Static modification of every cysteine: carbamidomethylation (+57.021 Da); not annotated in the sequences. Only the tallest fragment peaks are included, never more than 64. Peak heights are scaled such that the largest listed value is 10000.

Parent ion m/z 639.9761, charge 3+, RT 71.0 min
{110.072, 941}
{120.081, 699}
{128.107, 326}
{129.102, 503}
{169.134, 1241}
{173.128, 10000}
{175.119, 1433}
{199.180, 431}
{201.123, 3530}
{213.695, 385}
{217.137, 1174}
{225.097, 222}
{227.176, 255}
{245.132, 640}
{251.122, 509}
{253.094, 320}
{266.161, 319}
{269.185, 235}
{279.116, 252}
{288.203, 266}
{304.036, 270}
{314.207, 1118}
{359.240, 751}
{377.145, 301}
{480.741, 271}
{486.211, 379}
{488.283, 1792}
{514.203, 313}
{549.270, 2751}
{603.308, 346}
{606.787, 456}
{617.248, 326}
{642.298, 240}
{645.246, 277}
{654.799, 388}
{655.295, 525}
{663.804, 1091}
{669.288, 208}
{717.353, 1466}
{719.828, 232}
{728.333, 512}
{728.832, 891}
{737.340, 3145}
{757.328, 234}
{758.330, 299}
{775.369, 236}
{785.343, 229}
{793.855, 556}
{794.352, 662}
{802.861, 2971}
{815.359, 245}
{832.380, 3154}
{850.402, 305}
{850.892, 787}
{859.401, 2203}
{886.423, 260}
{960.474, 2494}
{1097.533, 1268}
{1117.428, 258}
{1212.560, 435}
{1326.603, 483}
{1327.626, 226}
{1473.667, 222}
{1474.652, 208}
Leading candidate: SLLMFNDHKDNDEALR (0.99)
Molecular formula: C81H128N24O28S | Theoretical neutral mass: 1916.9051 Da | Precursor error: +0.7 ppm | Matched intensity: 89% | Bond coverage: 14 of 15 | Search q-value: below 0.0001 | Protein: Pyruvate flavodoxin oxidoreductase subunit delta (porD, A0AAI8MLW5) | Taxon: Helicobacter cinaedi | Residues whose order the peaks leave open: S1-L2
Peak annotations: 110.072 (immonium H), 120.081 (immonium F), 173.128 (a(2)), 175.119 (y(1)), 199.180 (LL-CO internal), 201.123 (b(2)), 217.137 (LM-CO internal), 225.097 (DH-CO internal), 227.176 (LL internal), 245.132 (LM internal), 251.122 (MF-CO internal), 253.094 (DH internal), 266.161 (HK internal), 279.116 (MF internal), 288.203 (y(2)), 314.207 (b(3)), 359.240 (y(3)), 377.145 (FND internal), 480.741 (y(8)^2+), 488.283 (y(4)), 514.203 (FNDH internal), 549.270 (y(9)^2+), 603.308 (y(5)), 606.787 (y(10)^2+), 654.799 (y(11)-H2O^2+), 655.295 (y(11)-NH3^2+), 663.804 (y(11)^2+), 717.353 (y(6)), 728.333 (y(12)-H2O^2+), 728.832 (y(12)-NH3^2+), 737.340 (y(12)^2+), 793.855 (y(13)-H2O^2+), 794.352 (y(13)-NH3^2+), 802.861 (y(13)^2+), 815.359 (y(7)-NH3), 832.380 (y(7)), 850.402 (y(14)-H2O^2+), 850.892 (y(14)-NH3^2+), 859.401 (y(14)^2+), 960.474 (y(8)), 1097.533 (y(9)), 1212.560 (y(10)), 1326.603 (y(11)), 1473.667 (y(12))

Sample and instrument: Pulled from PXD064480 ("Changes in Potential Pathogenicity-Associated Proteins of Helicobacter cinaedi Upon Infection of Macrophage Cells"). The sample material stems from Helicobacter cinaedi CCUG 18818 = ATCC BAA-847. The sample: strain: ATCC BAA-847. Digest: trypsin. Instrument = Q Exactive HF.